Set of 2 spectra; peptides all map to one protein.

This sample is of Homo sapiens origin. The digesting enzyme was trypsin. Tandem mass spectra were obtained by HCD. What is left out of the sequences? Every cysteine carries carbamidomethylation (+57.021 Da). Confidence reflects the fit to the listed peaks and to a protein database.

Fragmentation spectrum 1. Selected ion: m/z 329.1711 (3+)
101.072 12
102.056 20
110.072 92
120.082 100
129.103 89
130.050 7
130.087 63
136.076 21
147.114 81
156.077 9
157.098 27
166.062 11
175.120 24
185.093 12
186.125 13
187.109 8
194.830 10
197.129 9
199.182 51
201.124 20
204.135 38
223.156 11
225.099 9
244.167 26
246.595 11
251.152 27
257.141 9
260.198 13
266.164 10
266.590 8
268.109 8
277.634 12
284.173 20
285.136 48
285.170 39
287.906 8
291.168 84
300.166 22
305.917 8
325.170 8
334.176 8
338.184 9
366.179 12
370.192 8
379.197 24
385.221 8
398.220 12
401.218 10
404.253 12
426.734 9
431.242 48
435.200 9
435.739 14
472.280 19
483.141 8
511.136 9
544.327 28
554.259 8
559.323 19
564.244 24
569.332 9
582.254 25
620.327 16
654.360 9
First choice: N[Deamidated]LHSEISGK - confident
Annotated peaks: 147.114 y1; 204.135 y2; 291.168 y3; 404.253 y4; 620.327 y6; 379.197 y7^2; 435.739 y8^2; 366.179 b3; 582.254 b5; 129.103 y1-18; 130.087 y1-17; 186.125 y2-18; 187.109 y2-17; 370.192 y7-18^2; 426.734 y8-18^2; 435.200 b4-18; 564.244 b5-18; 201.124 a2; 338.184 a3; 554.259 a5; 102.056 imm(E); 110.072 imm(H)

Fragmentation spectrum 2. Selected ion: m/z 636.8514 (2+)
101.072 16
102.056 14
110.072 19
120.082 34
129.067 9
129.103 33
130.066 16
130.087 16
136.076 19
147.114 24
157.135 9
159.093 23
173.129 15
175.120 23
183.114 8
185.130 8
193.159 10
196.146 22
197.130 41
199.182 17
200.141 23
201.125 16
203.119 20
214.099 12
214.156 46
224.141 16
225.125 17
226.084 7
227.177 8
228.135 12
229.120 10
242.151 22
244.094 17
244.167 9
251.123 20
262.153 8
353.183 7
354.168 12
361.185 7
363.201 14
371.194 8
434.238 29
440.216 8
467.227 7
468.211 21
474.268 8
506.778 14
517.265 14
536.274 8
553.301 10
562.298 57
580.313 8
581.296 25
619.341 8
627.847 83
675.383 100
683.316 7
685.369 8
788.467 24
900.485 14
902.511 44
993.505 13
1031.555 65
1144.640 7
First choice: QLQ[Deamidated]NIIQATSR - confident
Annotated peaks: 175.120 y1; 262.153 y2; 363.201 y3; 434.238 y4; 562.298 y5; 675.383 y6; 788.467 y7; 902.511 y8; 1031.555 y9; 1144.640 y10; 242.151 b2; 371.194 b3; 224.141 b2-18; 225.125 b2-17; 353.183 b3-18; 354.168 b3-17; 467.227 b4-18; 468.211 b4-17; 580.313 b5-18; 581.296 b5-17; 101.072 a1; 214.156 a2; 627.847 prec-18^2; 199.182 int. II-28; 200.141 int. NI-28; 227.177 int. II; 228.135 int. NI; 244.094 int. Q[Deamidated]N

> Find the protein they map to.
Desmoplakin (DSP, P15924).